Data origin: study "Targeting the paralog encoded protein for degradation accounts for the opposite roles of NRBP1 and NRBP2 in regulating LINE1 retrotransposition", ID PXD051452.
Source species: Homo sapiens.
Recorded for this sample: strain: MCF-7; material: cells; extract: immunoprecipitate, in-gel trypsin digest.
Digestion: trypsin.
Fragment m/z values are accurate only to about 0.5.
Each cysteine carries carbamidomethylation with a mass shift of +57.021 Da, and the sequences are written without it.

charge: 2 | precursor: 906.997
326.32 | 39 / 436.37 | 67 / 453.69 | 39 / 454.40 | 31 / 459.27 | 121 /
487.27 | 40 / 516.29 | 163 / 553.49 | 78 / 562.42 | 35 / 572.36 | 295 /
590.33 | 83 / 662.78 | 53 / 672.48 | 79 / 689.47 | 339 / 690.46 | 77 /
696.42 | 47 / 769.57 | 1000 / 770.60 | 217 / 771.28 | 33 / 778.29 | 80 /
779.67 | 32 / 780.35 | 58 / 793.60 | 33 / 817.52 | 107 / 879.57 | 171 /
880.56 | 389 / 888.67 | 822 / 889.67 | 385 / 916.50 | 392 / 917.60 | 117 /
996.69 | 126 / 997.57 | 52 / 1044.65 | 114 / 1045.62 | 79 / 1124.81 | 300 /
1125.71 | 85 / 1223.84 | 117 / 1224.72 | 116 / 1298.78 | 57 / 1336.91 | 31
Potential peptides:
1. [Delta:H(2)C(2)]-ESFSLVQVQPGVDIIR [90%]
Mods: an acetaldehyde adduct on the N-terminus
Calculated monoisotopic mass: 1811.9781 Da
Intensity explained: 69%
Bond coverage: 8 of 15
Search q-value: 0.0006
Protein: Large proline-rich protein BAG6 (BAG6, P46379)
Position in protein: 821-836
Neutral mass: 1811.979 Da
Residues whose order the peaks leave open: E1-S4, G11-V12, D13-R16
Fragment annotation: 459.27 -> b4-H2O; 516.29 -> y4; 562.42 -> a5; 572.36 -> b5-H2O; 590.33 -> b5; 672.48 -> y6; 689.47 -> b6; 690.46 -> b6+i; 769.57 -> y7; 770.60 -> y7+i; 817.52 -> b7; 879.57 -> y8-H2O; 880.56 -> y8-NH3; 916.50 -> b8; 917.60 -> b8+i; 996.69 -> y9; 997.57 -> y9+i; 1044.65 -> b9; 1045.62 -> b9+i; 1124.81 -> y10; 1125.71 -> y10+i; 1223.84 -> y11; 1336.91 -> y12